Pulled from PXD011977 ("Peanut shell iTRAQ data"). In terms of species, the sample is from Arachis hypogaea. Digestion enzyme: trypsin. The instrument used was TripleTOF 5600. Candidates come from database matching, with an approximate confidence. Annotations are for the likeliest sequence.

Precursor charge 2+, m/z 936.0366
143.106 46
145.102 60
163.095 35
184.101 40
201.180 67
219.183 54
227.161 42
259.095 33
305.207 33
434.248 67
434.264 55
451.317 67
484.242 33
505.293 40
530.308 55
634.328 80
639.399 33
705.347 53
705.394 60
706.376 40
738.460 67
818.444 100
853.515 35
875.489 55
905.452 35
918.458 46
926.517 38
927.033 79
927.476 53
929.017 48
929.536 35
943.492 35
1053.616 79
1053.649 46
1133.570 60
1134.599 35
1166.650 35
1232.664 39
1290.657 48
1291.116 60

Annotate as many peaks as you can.
451.317 is y1 | 639.399 is y3 | 738.460 is y4 | 1053.616 is y7 | 434.248 is b1 | 505.293 is b2 | 634.328 is b3 | 818.444 is b5 | 1232.664 is b9 | 927.033 is parent-H2O++

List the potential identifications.
(itraq8)-EAEAISLDVTSK(itraq8) (very strong, 99%)

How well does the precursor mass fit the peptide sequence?
We calculate m/z 936.0327, so the error is +4.1 ppm.

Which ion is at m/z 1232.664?
The ion b9 gives the peak at m/z 1232.664; it corresponds to the first 9 residues (EAEAISLDV), charge 1+.